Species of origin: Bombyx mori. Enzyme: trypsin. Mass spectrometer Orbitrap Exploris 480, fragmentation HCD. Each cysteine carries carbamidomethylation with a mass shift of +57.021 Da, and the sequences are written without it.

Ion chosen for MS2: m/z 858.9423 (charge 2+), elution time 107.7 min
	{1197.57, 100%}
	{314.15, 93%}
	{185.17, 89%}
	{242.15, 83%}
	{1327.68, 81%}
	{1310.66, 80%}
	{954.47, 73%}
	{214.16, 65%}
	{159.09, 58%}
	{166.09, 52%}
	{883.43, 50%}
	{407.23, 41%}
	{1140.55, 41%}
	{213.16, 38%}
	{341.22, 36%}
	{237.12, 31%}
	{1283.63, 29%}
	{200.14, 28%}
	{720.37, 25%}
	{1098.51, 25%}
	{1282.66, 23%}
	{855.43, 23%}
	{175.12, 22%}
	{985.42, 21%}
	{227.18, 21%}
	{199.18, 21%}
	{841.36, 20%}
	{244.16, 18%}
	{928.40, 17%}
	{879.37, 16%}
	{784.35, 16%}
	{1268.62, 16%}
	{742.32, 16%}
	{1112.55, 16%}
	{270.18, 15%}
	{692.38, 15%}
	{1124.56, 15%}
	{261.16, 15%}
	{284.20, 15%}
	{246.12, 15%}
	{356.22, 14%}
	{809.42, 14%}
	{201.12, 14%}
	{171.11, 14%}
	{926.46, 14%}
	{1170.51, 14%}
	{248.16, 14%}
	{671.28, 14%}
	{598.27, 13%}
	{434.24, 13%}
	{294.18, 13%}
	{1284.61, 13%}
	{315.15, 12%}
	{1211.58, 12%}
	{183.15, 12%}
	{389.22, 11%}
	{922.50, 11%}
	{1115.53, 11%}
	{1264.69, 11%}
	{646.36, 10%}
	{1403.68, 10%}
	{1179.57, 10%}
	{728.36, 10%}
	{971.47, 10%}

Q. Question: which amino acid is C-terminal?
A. Phenylalanine, symbol F.

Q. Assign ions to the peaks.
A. y1 +F at 166.09 | y2 +A at 237.12 | y3 +K[+42.0106] at 407.23 | b2 +VI at 213.16 | b3 +G at 270.18 | b7 at 720.37 | b8 +Y at 883.43 | b9 +A at 954.47 | b10 +W at 1140.55 | b11 +G at 1197.57 | b12 +I at 1310.66 | y3-H2O at 389.22 | b11-H2O at 1179.57 | a2 at 185.17 | a10 at 1112.55 | a12 at 1282.66 | int(IG) at 171.11 | int(K[+42.0106]A-CO) at 214.16 | int(K[+42.0106]A) at 242.15 | int(IK[+42.0106]) at 284.20 | int(GIK[+42.0106]) at 341.22 | int(PEHYAW) at 784.35 | Imm-W at 159.09

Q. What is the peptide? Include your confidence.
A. VIGSPEHYAWGIK[+42.0106]AF, strong